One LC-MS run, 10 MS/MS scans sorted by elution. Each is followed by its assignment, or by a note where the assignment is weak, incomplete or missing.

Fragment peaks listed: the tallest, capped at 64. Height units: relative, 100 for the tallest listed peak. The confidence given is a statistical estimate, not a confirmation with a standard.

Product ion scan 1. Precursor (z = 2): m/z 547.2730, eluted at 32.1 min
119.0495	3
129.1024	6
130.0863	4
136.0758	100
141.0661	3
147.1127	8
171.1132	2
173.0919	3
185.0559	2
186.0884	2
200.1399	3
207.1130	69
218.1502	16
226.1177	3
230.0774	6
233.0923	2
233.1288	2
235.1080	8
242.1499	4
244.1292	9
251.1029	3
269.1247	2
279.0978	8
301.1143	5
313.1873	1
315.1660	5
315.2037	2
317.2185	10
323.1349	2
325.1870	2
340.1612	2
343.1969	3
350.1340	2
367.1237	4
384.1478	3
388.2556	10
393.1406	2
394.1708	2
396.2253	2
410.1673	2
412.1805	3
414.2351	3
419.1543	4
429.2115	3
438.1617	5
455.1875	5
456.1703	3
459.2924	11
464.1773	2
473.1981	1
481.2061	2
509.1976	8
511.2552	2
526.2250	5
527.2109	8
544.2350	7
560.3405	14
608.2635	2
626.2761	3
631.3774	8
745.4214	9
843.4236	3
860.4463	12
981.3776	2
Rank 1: KDGKLGEDCK picked at isotope +1
Assignment confidence: 0.25
Next best: GLMDMSAIQK (prob. 0.15)
Neutral mass: 1092.531 Da (M+1 peak)
Marked peaks under the best match:
119.0495	3	?
129.1024	6	y1-H2O
130.0863	4	y1-NH3
136.0758	100	?
141.0661	3	?
147.1127	8	y1
171.1132	2	?
173.0919	3	?
185.0559	2	?
186.0884	2	?
200.1399	3	?
207.1130	69	?
218.1502	16	?
226.1177	3	b2-H2O
230.0774	6	?
233.0923	2	y2-NH3
233.1288	2	?
235.1080	8	?
242.1499	4	?
244.1292	9	b2
251.1029	3	?
269.1247	2	?
279.0978	8	?
301.1143	5	?
313.1873	1	?
315.1660	5	?
315.2037	2	?
317.2185	10	?
323.1349	2	?
325.1870	2	?
340.1612	2	?
343.1969	3	?
350.1340	2	?
367.1237	4	?
384.1478	3	?
388.2556	10	?
393.1406	2	?
394.1708	2	?
396.2253	2	?
410.1673	2	?
412.1805	3	?
414.2351	3	?
419.1543	4	?
429.2115	3	?
438.1617	5	?
455.1875	5	?
456.1703	3	?
459.2924	11	?
464.1773	2	?
473.1981	1	?
481.2061	2	?
509.1976	8	?
511.2552	2	?
526.2250	5	?
527.2109	8	?
544.2350	7	?
560.3405	14	?
608.2635	2	?
626.2761	3	?
631.3774	8	?
745.4214	9	?
843.4236	3	b8
860.4463	12	?
981.3776	2	?

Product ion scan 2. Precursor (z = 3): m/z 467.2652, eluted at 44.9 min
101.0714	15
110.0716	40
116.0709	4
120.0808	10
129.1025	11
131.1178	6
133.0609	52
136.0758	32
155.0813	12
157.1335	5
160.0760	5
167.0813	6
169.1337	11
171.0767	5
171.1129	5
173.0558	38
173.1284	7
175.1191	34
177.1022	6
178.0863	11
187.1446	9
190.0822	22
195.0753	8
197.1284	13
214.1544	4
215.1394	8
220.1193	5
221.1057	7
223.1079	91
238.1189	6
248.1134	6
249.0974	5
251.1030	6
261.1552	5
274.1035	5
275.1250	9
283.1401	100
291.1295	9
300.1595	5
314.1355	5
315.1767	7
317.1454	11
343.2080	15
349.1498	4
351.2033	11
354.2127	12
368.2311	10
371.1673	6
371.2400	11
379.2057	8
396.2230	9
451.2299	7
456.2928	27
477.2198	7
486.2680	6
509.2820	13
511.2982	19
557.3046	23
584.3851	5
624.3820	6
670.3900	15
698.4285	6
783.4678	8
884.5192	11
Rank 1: IQHHTLLAS(fo)PVR
Assignment confidence: 0.90
Calculated monoisotopic mass: 1398.7732 Da | Explained intensity: 24% | Neutral mass: 1398.774 Da
Marked peaks:
101.0714	15	Imm-Q
110.0716	40	Imm-H
116.0709	4	?
120.0808	10	?
129.1025	11	?
131.1178	6	?
133.0609	52	?
136.0758	32	?
155.0813	12	?
157.1335	5	?
160.0760	5	?
167.0813	6	?
169.1337	11	?
171.0767	5	?
171.1129	5	?
173.0558	38	?
173.1284	7	?
175.1191	34	y1
177.1022	6	?
178.0863	11	?
187.1446	9	?
190.0822	22	?
195.0753	8	?
197.1284	13	?
214.1544	4	a2
215.1394	8	?
220.1193	5	?
221.1057	7	?
223.1079	91	?
238.1189	6	?
248.1134	6	?
249.0974	5	?
251.1030	6	?
261.1552	5	?
274.1035	5	?
275.1250	9	?
283.1401	100	?
291.1295	9	?
300.1595	5	b5-H2O(2+)
314.1355	5	?
315.1767	7	?
317.1454	11	?
343.2080	15	?
349.1498	4	?
351.2033	11	?
354.2127	12	y3-NH3
368.2311	10	?
371.1673	6	?
371.2400	11	y3
379.2057	8	b3
396.2230	9	?
451.2299	7	?
456.2928	27	?
477.2198	7	?
486.2680	6	y4
509.2820	13	?
511.2982	19	y9(2+)
557.3046	23	y5
584.3851	5	?
624.3820	6	?
670.3900	15	y6
698.4285	6	?
783.4678	8	y7
884.5192	11	y8

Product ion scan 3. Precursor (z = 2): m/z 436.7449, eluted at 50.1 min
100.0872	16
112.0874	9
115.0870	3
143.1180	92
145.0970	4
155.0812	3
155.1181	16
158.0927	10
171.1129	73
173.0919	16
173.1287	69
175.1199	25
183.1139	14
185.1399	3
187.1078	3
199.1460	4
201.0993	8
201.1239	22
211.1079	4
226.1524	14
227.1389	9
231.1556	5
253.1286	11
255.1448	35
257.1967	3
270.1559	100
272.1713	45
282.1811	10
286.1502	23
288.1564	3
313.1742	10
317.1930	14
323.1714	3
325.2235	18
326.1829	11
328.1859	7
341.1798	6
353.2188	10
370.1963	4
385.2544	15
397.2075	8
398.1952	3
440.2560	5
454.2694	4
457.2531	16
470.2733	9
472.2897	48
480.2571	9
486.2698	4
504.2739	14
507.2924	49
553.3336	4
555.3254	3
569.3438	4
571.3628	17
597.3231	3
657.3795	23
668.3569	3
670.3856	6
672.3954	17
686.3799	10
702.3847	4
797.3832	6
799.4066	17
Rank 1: (ac)-KEPVTTR
Assignment confidence: 0.65
Next best: K(ac)EPVTTR (prob. 0.20)
Neutral mass: 871.475 Da
Marked peaks under the best match:
100.0872	16	?
112.0874	9	Imm-R-NH3
115.0870	3	?
143.1180	92	a1
145.0970	4	?
155.0812	3	?
155.1181	16	?
158.0927	10	y1-NH3
171.1129	73	b1
173.0919	16	?
173.1287	69	?
175.1199	25	y1
183.1139	14	?
185.1399	3	?
187.1078	3	?
199.1460	4	?
201.0993	8	?
201.1239	22	?
211.1079	4	?
226.1524	14	?
227.1389	9	?
231.1556	5	?
253.1286	11	?
255.1448	35	?
257.1967	3	?
270.1559	100	?
272.1713	45	?
282.1811	10	?
286.1502	23	?
288.1564	3	?
313.1742	10	?
317.1930	14	?
323.1714	3	?
325.2235	18	?
326.1829	11	?
328.1859	7	?
341.1798	6	b6-NH3(2+)
353.2188	10	?
370.1963	4	?
385.2544	15	?
397.2075	8	b3
398.1952	3	?
440.2560	5	?
454.2694	4	?
457.2531	16	?
470.2733	9	?
472.2897	48	?
480.2571	9	?
486.2698	4	?
504.2739	14	?
507.2924	49	?
553.3336	4	?
555.3254	3	y5-H2O
569.3438	4	?
571.3628	17	?
597.3231	3	b5
657.3795	23	?
668.3569	3	?
670.3856	6	?
672.3954	17	?
686.3799	10	?
702.3847	4	y6
797.3832	6	?
799.4066	17	?

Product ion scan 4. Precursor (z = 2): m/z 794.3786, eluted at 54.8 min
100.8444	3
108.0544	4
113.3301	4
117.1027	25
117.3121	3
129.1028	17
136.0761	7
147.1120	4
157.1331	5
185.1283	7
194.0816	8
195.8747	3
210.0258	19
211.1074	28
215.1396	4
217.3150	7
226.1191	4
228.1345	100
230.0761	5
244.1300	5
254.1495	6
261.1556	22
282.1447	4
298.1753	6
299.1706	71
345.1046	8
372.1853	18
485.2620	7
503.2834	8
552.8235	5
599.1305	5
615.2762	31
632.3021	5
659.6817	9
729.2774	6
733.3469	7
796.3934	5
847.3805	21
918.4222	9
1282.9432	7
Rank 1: VQALEEANN(deam)DLENK
Assignment confidence: 0.80
Next best: VQALEEAN(deam)NDLENK (prob. 0.15)
Neutral mass: 1586.743 Da
Marked peaks under the best match:
100.8444	3	?
108.0544	4	?
113.3301	4	?
117.1027	25	?
117.3121	3	?
129.1028	17	y1-H2O
136.0761	7	?
147.1120	4	y1
157.1331	5	AL-CO internal
185.1283	7	AL internal
194.0816	8	?
195.8747	3	?
210.0258	19	?
211.1074	28	b2-NH3
215.1396	4	?
217.3150	7	?
226.1191	4	?
228.1345	100	b2
230.0761	5	NN(deam) internal
244.1300	5	y2-NH3
254.1495	6	?
261.1556	22	y2
282.1447	4	b3-NH3
298.1753	6	?
299.1706	71	b3
345.1046	8	NN(deam)D internal
372.1853	18	y3-H2O
485.2620	7	?
503.2834	8	y4
552.8235	5	?
599.1305	5	?
615.2762	31	?
632.3021	5	?
659.6817	9	?
729.2774	6	?
733.3469	7	y6
796.3934	5	?
847.3805	21	y7
918.4222	9	y8
1282.9432	7	?

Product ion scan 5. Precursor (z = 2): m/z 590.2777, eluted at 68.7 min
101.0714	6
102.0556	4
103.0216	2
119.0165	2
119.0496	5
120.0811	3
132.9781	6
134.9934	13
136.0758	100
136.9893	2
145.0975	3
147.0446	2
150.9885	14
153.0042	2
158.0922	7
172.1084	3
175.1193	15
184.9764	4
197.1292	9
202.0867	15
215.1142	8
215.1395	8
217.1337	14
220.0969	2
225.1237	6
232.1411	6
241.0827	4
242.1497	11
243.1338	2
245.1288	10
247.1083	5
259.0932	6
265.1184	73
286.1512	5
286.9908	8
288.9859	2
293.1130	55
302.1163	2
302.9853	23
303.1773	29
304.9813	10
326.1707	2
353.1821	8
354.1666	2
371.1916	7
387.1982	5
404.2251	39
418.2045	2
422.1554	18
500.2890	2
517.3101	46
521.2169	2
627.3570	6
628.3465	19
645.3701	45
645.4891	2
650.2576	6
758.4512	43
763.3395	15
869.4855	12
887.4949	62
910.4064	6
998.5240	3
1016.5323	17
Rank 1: ATPFIECN[+0.9840]GAR
Assignment confidence: 0.90
Neutral mass: 1178.541 Da
Marked peaks:
101.0714	6	?
102.0556	4	Imm-E
103.0216	2	?
119.0165	2	?
119.0496	5	?
120.0811	3	Imm-F
132.9781	6	?
134.9934	13	?
136.0758	100	?
136.9893	2	?
145.0975	3	a2
147.0446	2	?
150.9885	14	?
153.0042	2	?
158.0922	7	y1-NH3
172.1084	3	?
175.1193	15	y1
184.9764	4	?
197.1292	9	?
202.0867	15	?
215.1142	8	?
215.1395	8	?
217.1337	14	?
220.0969	2	?
225.1237	6	?
232.1411	6	?
241.0827	4	?
242.1497	11	a3
243.1338	2	?
245.1288	10	?
247.1083	5	?
259.0932	6	?
265.1184	73	?
286.1512	5	y3-NH3
286.9908	8	?
288.9859	2	?
293.1130	55	?
302.1163	2	?
302.9853	23	?
303.1773	29	y3
304.9813	10	?
326.1707	2	?
353.1821	8	?
354.1666	2	?
371.1916	7	?
387.1982	5	?
404.2251	39	?
418.2045	2	y4
422.1554	18	?
500.2890	2	?
517.3101	46	?
521.2169	2	y5
627.3570	6	?
628.3465	19	?
645.3701	45	?
645.4891	2	?
650.2576	6	y6
758.4512	43	?
763.3395	15	y7
869.4855	12	?
887.4949	62	?
910.4064	6	y8
998.5240	3	?
1016.5323	17	?

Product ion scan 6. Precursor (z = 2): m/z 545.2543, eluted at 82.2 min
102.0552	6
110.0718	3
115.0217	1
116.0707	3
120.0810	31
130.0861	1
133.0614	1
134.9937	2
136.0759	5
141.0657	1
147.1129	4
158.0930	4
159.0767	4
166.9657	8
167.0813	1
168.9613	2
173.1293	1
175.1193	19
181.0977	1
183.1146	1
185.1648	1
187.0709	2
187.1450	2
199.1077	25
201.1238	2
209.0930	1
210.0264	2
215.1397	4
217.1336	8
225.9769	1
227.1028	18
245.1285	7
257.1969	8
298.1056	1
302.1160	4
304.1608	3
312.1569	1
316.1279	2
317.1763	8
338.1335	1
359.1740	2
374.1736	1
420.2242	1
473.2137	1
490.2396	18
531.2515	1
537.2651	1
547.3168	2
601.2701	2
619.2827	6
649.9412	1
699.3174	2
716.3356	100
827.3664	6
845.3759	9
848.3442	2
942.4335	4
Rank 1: unassigned
Neutral mass: 1088.494 Da

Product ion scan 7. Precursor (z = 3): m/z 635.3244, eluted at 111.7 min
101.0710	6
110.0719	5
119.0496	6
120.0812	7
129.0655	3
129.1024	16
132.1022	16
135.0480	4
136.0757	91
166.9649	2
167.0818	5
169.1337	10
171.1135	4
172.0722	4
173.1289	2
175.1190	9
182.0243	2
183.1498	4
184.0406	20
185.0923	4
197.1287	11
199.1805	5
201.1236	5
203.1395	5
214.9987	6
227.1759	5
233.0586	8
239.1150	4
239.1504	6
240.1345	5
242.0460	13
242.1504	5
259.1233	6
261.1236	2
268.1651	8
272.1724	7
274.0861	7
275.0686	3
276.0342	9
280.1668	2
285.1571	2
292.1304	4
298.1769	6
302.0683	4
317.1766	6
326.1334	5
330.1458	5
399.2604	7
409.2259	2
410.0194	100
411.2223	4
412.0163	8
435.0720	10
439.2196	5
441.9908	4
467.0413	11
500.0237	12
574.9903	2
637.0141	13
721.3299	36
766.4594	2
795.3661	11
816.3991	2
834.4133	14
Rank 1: YPSYGLNYYQQKPVAL
Assignment confidence: 0.65
Neutral mass: 1902.951 Da
Marked peaks:
101.0710	6	Imm-Q
110.0719	5	?
119.0496	6	?
120.0812	7	?
129.0655	3	?
129.1024	16	?
132.1022	16	y1
135.0480	4	?
136.0757	91	Imm-Y
166.9649	2	?
167.0818	5	?
169.1337	10	?
171.1135	4	?
172.0722	4	?
173.1289	2	?
175.1190	9	?
182.0243	2	?
183.1498	4	?
184.0406	20	?
185.0923	4	?
197.1287	11	?
199.1805	5	?
201.1236	5	?
203.1395	5	y2
214.9987	6	?
227.1759	5	?
233.0586	8	?
239.1150	4	?
239.1504	6	?
240.1345	5	?
242.0460	13	?
242.1504	5	?
259.1233	6	?
261.1236	2	b2
268.1651	8	PVA internal
272.1724	7	?
274.0861	7	?
275.0686	3	?
276.0342	9	?
280.1668	2	?
285.1571	2	GLN internal
292.1304	4	?
298.1769	6	?
302.0683	4	?
317.1766	6	?
326.1334	5	?
330.1458	5	b3-H2O
399.2604	7	y4
409.2259	2	?
410.0194	100	?
411.2223	4	?
412.0163	8	?
435.0720	10	?
439.2196	5	?
441.9908	4	?
467.0413	11	?
500.0237	12	?
574.9903	2	?
637.0141	13	?
721.3299	36	?
766.4594	2	?
795.3661	11	b7
816.3991	2	?
834.4133	14	?

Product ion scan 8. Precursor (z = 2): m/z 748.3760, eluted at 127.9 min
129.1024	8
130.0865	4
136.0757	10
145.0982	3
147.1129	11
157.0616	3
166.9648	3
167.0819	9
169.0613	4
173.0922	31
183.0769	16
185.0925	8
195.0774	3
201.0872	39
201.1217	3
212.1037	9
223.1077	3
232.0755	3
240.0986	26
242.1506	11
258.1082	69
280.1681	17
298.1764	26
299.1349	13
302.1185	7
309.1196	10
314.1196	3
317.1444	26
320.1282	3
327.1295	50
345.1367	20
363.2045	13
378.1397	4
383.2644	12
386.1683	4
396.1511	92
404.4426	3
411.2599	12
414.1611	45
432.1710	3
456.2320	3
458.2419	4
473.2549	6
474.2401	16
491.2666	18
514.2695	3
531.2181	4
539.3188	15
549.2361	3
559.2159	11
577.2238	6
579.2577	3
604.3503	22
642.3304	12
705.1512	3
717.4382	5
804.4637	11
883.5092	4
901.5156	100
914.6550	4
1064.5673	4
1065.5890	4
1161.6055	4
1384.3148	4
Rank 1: [+26.0157]-SSGSSYPSLLQCLK
Assignment confidence: 0.40
Neutral mass: 1494.737 Da
Marked peaks:
129.1024	8	y1-H2O
130.0865	4	y1-NH3
136.0757	10	Imm-Y
145.0982	3	?
147.1129	11	y1
157.0616	3	?
166.9648	3	?
167.0819	9	PS-H2O internal
169.0613	4	?
173.0922	31	a2
183.0769	16	b2-H2O
185.0925	8	PS internal
195.0774	3	?
201.0872	39	b2
201.1217	3	SL internal
212.1037	9	?
223.1077	3	?
232.0755	3	QC internal
240.0986	26	b3-H2O
242.1506	11	LQ internal
258.1082	69	b3
280.1681	17	?
298.1764	26	PSL internal
299.1349	13	?
302.1185	7	?
309.1196	10	?
314.1196	3	?
317.1444	26	a4
320.1282	3	?
327.1295	50	b4-H2O
345.1367	20	b4
363.2045	13	y3
378.1397	4	?
383.2644	12	?
386.1683	4	?
396.1511	92	?
404.4426	3	?
411.2599	12	PSLL internal
414.1611	45	b5-H2O
432.1710	3	b5
456.2320	3	?
458.2419	4	LLQC internal
473.2549	6	y4-H2O
474.2401	16	y4-NH3
491.2666	18	y4
514.2695	3	?
531.2181	4	?
539.3188	15	PSLLQ internal
549.2361	3	?
559.2159	11	?
577.2238	6	b6-H2O
579.2577	3	?
604.3503	22	y5
642.3304	12	PSLLQC internal
705.1512	3	?
717.4382	5	y6
804.4637	11	y7
883.5092	4	y8-H2O
901.5156	100	y8
914.6550	4	?
1064.5673	4	y9
1065.5890	4	?
1161.6055	4	?
1384.3148	4	?

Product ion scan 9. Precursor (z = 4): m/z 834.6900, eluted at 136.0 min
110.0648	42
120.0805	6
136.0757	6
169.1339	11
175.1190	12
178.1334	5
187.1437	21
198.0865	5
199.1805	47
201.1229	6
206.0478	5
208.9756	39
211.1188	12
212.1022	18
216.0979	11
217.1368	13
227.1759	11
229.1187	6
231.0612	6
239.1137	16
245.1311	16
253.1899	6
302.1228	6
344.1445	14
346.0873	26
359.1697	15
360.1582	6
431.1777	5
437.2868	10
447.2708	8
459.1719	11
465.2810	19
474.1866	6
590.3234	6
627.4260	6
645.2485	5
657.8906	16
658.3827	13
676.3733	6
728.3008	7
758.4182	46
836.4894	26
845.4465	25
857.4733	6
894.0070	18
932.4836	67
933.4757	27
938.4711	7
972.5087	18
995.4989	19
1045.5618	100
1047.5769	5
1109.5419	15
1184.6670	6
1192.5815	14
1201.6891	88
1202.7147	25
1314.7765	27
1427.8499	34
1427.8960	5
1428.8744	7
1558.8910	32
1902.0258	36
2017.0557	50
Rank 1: unidentified
Neutral mass: 3334.731 Da

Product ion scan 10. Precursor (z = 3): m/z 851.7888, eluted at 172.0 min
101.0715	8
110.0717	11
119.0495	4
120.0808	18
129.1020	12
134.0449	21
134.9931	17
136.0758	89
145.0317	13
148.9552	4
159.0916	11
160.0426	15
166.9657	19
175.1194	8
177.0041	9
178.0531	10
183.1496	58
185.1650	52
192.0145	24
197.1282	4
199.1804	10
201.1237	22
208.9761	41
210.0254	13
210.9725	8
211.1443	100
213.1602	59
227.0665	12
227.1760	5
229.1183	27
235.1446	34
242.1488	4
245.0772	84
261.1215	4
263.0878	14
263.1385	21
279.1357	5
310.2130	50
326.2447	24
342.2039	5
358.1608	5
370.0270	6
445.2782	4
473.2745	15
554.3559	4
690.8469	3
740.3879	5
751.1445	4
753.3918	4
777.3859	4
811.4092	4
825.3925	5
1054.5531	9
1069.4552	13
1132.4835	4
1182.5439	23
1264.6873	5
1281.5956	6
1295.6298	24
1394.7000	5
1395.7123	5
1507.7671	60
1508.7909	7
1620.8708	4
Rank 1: IVLLDESFHPLNELVPLVYVED
Assignment confidence: 0.90
Calculated monoisotopic mass: 2552.3414 Da | Explained intensity: 40% | Neutral mass: 2552.345 Da
Marked peaks:
101.0715	8	?
110.0717	11	Imm-H
119.0495	4	?
120.0808	18	Imm-F
129.1020	12	?
134.0449	21	y1
134.9931	17	?
136.0758	89	Imm-Y
145.0317	13	?
148.9552	4	?
159.0916	11	?
160.0426	15	?
166.9657	19	?
175.1194	8	?
177.0041	9	?
178.0531	10	?
183.1496	58	?
185.1650	52	a2
192.0145	24	?
197.1282	4	?
199.1804	10	?
201.1237	22	?
208.9761	41	?
210.0254	13	?
210.9725	8	?
211.1443	100	?
213.1602	59	b2
227.0665	12	?
227.1760	5	?
229.1183	27	?
235.1446	34	?
242.1488	4	?
245.0772	84	y2-H2O
261.1215	4	?
263.0878	14	y2
263.1385	21	?
279.1357	5	?
310.2130	50	LVP internal
326.2447	24	b3
342.2039	5	LLD internal
358.1608	5	LDE internal
370.0270	6	?
445.2782	4	?
473.2745	15	PLVY internal
554.3559	4	b5
690.8469	3	?
740.3879	5	?
751.1445	4	?
753.3918	4	?
777.3859	4	?
811.4092	4	?
825.3925	5	?
1054.5531	9	b9
1069.4552	13	?
1132.4835	4	?
1182.5439	23	?
1264.6873	5	b11
1281.5956	6	?
1295.6298	24	?
1394.7000	5	?
1395.7123	5	?
1507.7671	60	?
1508.7909	7	?
1620.8708	4	b14

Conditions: The sample was sourced from Ixodes scapularis. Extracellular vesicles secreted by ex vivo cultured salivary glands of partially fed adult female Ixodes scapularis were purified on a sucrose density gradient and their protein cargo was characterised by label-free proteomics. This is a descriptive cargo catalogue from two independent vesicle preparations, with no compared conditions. Sample details: material: salivary gland extracellular vesicles; time: partially fed adult female, 24 hours ex vivo culture; medium: L15C300 vesicle-free medium; extract: sucrose gradient vesicle fraction. Proteins were proteolysed with trypsin. Instrument: Q Exactive HF.